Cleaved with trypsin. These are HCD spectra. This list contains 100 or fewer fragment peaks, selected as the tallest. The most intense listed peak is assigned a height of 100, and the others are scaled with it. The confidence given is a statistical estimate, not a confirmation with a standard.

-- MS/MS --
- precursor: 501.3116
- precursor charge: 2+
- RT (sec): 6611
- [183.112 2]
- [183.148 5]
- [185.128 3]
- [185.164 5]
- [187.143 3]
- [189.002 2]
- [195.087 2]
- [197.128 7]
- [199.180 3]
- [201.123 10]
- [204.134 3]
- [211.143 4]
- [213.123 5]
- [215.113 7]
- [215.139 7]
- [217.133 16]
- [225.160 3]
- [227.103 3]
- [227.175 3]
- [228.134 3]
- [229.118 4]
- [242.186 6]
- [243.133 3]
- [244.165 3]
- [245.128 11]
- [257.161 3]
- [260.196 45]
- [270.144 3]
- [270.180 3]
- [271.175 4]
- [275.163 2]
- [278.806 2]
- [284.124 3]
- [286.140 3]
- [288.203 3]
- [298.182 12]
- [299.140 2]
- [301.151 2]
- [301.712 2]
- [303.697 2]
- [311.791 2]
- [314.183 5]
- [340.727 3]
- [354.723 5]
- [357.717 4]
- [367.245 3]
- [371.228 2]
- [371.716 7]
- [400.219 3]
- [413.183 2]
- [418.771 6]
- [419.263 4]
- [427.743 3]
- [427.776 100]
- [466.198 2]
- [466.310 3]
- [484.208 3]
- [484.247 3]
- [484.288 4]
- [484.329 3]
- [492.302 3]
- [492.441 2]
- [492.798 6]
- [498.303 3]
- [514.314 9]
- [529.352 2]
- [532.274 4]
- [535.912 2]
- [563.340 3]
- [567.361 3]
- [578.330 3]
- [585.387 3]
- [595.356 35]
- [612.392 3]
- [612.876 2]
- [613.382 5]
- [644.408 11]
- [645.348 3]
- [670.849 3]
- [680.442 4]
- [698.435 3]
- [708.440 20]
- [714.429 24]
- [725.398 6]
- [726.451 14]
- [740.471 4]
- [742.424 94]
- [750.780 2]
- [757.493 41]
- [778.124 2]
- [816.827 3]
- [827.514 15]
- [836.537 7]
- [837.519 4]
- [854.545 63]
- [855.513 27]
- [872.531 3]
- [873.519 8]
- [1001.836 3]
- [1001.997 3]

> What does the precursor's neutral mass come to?
In daltons, 1000.609, from (m/z − 1.00728) × 2.

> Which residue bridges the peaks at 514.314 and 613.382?
The match is valine (V): gap 99.068, residue mass 99.068.

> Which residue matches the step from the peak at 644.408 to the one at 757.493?
The separation is 113.085, consistent with leucine or isoleucine (L/I) at residue mass 113.084.

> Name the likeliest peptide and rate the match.
FPIRVELK 0.99

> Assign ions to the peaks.
183.148 int(PI-CO), 201.123 int(VE-CO), 211.143 int(PI), 215.139 int(EL-CO), 217.133 a_2, 229.118 int(VE), 242.186 y_2-H2O, 243.133 int(EL), 245.128 b_2, 260.196 y_2, 367.245 int(PIR), 371.228 y_3-H2O, 371.716 b_6++, 418.771 y_7-H2O++, 419.263 y_7-NH3++, 427.776 y_7++, 466.310 int(PIRV), 492.302 p-H2O++, 492.798 p-NH3++, 498.303 int(IRVE), 514.314 b_4, 585.387 a_5, 595.356 int(PIRVE), 613.382 b_5, 644.408 y_5, 708.440 int(PIRVEL), 714.429 a_6, 725.398 b_6-NH3, 740.471 y_6-NH3, 742.424 b_6, 757.493 y_6, 827.514 a_7, 836.537 y_7-H2O, 837.519 y_7-NH3, 854.545 y_7, 855.513 b_7

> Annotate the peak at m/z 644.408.
It is y_5 at m/z 644.408: the last 5 residues (RVELK), charge 1+.

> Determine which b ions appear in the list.
b2, b4, b5, b6 and b7.

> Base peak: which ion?
m/z 427.776, ion y_7++, the last 7 residues (PIRVELK), charge 2+.

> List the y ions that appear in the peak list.
y2, y5, y6 and y7.